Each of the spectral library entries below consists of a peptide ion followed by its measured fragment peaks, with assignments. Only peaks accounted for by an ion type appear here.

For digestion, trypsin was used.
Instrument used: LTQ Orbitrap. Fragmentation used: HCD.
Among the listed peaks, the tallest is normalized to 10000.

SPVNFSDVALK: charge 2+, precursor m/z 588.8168
120.080=4330 (imm. F);
129.102=4059 (y_1-H2O);
130.086=1929 (y_1-NH3);
147.112=3224 (y_1);
157.097=4489 (a_2);
185.092=5732 (b_2);
260.197=2203 (y_2);
284.161=2699 (b_3);
331.230=1620 (y_3);
381.175=1322 (b_4-NH3);
398.205=1330 (b_4);
545.302=5221 (y_10++);
580.303=1870 (p-NH3++);
632.360=2413 (y_6);
779.430=4732 (y_7);
893.470=10000 (y_8);
992.537=3612 (y_9)
Confidence: 0.99

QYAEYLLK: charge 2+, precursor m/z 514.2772
129.102=10000 (y_1-H2O);
130.086=1185 (y_1-NH3);
136.076=2139 (imm. Y);
147.113=2673 (y_1);
260.197=2551 (y_2);
264.134=1243 (a_2);
346.140=874 (b_3-NH3);
364.150=1133 (int. YAE);
373.281=1176 (y_3);
474.198=878 (b_4-H2O);
475.179=622 (b_4-NH3);
477.234=845 (int. AEYL);
505.271=5996 (p-H2O++);
536.344=2834 (y_4);
637.260=2269 (b_5-H2O);
647.374=667 (y_5-H2O);
665.386=1962 (y_5);
736.422=4409 (y_6);
750.344=2361 (b_6-H2O);
863.430=609 (b_7-H2O)
Confidence: 0.99